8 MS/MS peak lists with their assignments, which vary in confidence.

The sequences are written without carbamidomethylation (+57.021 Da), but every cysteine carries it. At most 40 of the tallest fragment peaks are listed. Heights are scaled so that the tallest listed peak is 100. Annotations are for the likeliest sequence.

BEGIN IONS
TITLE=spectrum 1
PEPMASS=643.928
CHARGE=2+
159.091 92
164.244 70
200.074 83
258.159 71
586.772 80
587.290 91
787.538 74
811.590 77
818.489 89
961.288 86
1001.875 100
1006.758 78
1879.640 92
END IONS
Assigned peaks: 811.590: y7
Candidate peptides:
- KSLM[+15.9949]LVLLIIK | 0.35
Neutral mass: 1285.841 Da

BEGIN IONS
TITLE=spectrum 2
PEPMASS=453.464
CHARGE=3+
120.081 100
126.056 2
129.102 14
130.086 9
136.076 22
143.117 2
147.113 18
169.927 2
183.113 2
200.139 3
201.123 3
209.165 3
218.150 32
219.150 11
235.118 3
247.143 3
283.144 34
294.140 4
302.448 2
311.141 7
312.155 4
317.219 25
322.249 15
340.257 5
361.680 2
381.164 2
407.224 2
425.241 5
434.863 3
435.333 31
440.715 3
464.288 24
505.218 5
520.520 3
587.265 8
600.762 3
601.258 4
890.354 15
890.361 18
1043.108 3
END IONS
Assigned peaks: no assignments
Candidate peptides: unassigned
Neutral mass: 1357.370 Da

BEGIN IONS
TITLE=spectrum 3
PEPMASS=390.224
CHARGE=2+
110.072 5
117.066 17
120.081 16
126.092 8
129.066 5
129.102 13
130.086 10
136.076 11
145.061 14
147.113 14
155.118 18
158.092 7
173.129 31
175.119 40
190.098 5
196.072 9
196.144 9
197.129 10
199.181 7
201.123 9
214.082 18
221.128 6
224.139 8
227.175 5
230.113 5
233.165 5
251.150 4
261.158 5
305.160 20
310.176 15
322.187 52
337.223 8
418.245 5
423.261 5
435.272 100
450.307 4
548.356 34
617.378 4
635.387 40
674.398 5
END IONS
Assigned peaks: 175.119: y1 +R; 322.187: y2 +F; 435.272: y3 +I; 548.356: y4 +L; 635.387: y5 +S; 145.061: b2 +GS; 158.092: y1-NH3; 305.160: y2-NH3; 418.245: y3-NH3; 617.378: y5-H2O; 214.082: b3-H2O; 117.066: a2; 173.129: int SL-CO; 199.181: int LI-CO; 201.123: int SL; 227.175: int LI; 233.165: int IF-CO; 261.158: int IF; 120.081: imm F
Candidate peptides:
- GSSLIFR | 0.90
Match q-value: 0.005; Neutral mass: 778.433 Da; Order not fixed by the main ion series: G1-S2

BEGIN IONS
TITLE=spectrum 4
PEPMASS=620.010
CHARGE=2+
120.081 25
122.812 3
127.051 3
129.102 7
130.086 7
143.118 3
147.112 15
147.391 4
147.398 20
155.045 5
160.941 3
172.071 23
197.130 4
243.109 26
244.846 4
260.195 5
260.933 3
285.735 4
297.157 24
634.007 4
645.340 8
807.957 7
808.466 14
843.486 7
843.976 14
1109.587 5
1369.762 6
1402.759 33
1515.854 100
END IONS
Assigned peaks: no assignments
Candidate peptides: no peptide assigned
Neutral mass: 1238.005 Da

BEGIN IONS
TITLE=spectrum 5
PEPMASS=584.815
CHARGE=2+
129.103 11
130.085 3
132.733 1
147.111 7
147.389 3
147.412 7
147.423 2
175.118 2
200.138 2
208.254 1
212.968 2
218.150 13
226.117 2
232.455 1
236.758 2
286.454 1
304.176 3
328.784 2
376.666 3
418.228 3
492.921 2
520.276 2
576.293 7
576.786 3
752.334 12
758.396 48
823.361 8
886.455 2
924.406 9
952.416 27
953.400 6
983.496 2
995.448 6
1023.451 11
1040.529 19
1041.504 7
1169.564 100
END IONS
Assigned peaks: 175.118: y1 +R; 758.396: y6; 886.455: y7 +Q; 1040.529: y9 +GP
Candidate peptides:
- KGPQPQFNPR | 0.90
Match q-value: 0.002; Protein: Uncharacterized protein LOC113505135 (LOC113505135, A0A7E5WSA1); Residues: 106-115; Neutral mass: 1167.615 Da; Order not fixed by the main ion series: G2-P3, P5-P9

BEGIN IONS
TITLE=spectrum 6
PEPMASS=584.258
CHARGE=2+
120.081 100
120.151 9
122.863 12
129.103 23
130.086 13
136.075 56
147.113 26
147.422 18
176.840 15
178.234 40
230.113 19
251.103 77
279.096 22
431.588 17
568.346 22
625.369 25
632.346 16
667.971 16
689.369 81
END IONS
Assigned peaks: no assignments
Candidate peptides: no reliable match
Neutral mass: 1166.501 Da

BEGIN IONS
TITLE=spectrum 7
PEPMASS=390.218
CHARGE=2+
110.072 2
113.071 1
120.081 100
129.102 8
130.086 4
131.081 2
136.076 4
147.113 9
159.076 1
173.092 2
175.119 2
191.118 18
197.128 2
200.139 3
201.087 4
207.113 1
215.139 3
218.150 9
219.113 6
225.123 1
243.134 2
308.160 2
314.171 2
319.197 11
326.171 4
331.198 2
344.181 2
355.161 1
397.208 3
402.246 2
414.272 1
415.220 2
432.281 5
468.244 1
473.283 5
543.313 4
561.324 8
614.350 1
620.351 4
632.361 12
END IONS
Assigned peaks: 147.113: y1 +K; 218.150: y2 +A; 319.197: y3 +T; 432.281: y4 +L; 561.324: y5 +E; 632.361: y6 +A; 219.113: b2 +FA; 129.102: y1-H2O; 130.086: y1-NH3; 200.139: y2-H2O; 414.272: y4-H2O; 543.313: y5-H2O; 614.350: y6-H2O; 191.118: a2; 173.092: int TA; 197.128: int LT-H2O; 201.087: int AE; 215.139: int LT; 225.123: int EL-H2O; 243.134: int EL; 314.171: int AEL; 326.171: int ELT-H2O; 344.181: int ELT; 415.220: int AELT; 120.081: imm F
Candidate peptides:
- FAELTAK | 0.95
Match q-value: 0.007; Neutral mass: 778.421 Da; Order not fixed by the main ion series: none

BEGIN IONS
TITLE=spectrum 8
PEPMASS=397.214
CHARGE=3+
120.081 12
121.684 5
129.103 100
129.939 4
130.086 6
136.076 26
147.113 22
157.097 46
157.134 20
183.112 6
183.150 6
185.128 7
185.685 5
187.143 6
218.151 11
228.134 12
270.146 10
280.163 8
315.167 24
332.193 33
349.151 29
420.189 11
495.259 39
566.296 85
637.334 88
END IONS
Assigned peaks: no assignments
Candidate peptides: unknown
Neutral mass: 1188.620 Da

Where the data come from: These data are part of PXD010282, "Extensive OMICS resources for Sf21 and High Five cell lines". Species in the dataset: Spodoptera frugiperda and Trichoplusia ni. The proteins had been digested by trypsin. Fragments with a clear isotope pattern were recalculated as singly charged ions.